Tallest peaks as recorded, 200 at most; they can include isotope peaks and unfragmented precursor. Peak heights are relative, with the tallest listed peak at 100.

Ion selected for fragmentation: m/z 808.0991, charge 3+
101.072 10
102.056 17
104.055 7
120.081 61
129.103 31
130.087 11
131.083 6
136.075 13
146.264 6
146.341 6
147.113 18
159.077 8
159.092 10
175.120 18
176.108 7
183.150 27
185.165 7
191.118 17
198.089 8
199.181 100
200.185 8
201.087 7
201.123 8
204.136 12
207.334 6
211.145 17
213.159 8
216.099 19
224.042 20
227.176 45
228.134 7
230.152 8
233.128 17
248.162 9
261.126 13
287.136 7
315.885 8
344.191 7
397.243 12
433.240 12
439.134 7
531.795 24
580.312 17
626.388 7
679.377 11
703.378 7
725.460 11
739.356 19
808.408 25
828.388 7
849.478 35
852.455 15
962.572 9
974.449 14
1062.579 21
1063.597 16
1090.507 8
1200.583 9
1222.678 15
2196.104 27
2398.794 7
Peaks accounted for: y1 +K (147.11) | y2 +T (248.16) | y4 +AN (433.24) | y5 +F (580.31) | y6 +V (679.38) | y8 +GI (849.48) | y9 +L (962.57) | y11 +PY (1222.68) | y19 (2196.10) | b2 +LL (227.18) | y1-H2O (129.10) | y1-NH3 (130.09) | y2-H2O (230.15) | y3-H2O (344.19) | a2 (199.18) | int(IV-CO) (185.17) | int(NT-H2O) (198.09) | int(IV) (213.16) | int(NT) (216.10) | int(LN) (228.13) | int(IM[+15.9949]) (261.13) | int(ANT) (287.14) | imm M (104.06) | imm F (120.08) | imm Y (136.08) | a2 13C (200.19)
ID: LLFDIM[+15.9949]SHLNPYLGIVFANTK
Confidence: 90%
Elemental formula: C114H176N26O30S
Calculated monoisotopic mass: 2421.2766 Da
Matched intensity: 54%
Bond coverage: 9 of 20
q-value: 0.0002
Protein match: DEAD-box ATP-dependent RNA helicase CshB (cshB, P54475)
Organism: Bacillus subtilis
Measured neutral mass: 2421.275 Da
Order taken from the database: F3-N10, P11-Y12, G14-I15, A18-N19

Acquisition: Taxonomy: Bacillus subtilis subsp. subtilis str. 168. In-cell crosslinking mass spectrometry (DSSO crosslinker) and co-fractionation mass spectrometry were combined to identify protein–protein interactions in Bacillus subtilis 168. The interactions were then modelled with AlphaFold-Multimer. A whole-cell label-free proteome of untreated cells was used to estimate protein abundance. Sample details: strain: 168. enzyme=trypsin. Acquisition instrument: Q Exactive.